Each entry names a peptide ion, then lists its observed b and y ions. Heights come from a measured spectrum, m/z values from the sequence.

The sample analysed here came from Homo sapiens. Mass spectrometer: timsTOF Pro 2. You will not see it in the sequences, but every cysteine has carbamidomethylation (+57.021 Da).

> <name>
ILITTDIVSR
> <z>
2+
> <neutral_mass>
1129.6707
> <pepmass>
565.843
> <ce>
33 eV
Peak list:
227.175; 4480 "b2+"
340.259; 2568 "b3+"
770.466; 601 "b7+"
791.426; 10000 "y7+"
904.510; 2678 "y8+"
1017.594; 3225 "y9+"

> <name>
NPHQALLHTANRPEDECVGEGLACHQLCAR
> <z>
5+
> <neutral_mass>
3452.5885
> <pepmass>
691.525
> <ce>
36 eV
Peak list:
349.162; 7310 "b3+"
392.698; 4570 "y6++"
406.187; 1451 "y3+"
456.246; 4141 "b8++"
472.713; 6235 "y7++"
477.220; 4678 "b4+"
508.232; 10000 "y8++"
519.271; 3818 "y4+"
548.258; 2258 "b5+"
564.774; 9033 "y9++"
593.284; 4678 "y10++"
647.329; 7202 "y5+"
657.806; 4355 "y11++"
661.342; 3386 "b6+"
686.316; 3225 "y12++"
774.426; 5000 "b7+"
784.388; 2688 "y6+"
880.387; 3708 "y15++"
912.443; 2849 "b16++"
944.419; 4517 "y7+"
992.458; 3386 "b17++"
1015.456; 6934 "y8+"
1128.540; 1129 "y9+"
1163.535; 2634 "b21++"
1185.562; 2581 "y10+"
1255.596; 1129 "b23++"
1272.063; 2205 "y22++"
1335.611; 1237 "b24++"

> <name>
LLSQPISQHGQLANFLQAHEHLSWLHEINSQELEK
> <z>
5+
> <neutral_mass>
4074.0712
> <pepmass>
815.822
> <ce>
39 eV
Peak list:
518.282; 4814 "y4+"
531.291; 6206 "b10++"
613.804; 5464 "y10++"
646.341; 7222 "y5+"
733.373; 7686 "y6+"
847.416; 7871 "y7+"
863.444; 9443 "y14++"
867.493; 833 "b8+"
938.507; 833 "b17++"
960.500; 4722 "y8+"
996.495; 9814 "y16++"
1065.024; 10000 "y17++"
1089.542; 6479 "y9+"
1164.572; 4722 "y19++"
1226.601; 6572 "y10+"
1339.685; 1852 "y11+"
1493.775; 5557 "b26++"
1525.765; 3982 "y12+"
1536.270; 6113 "y26++"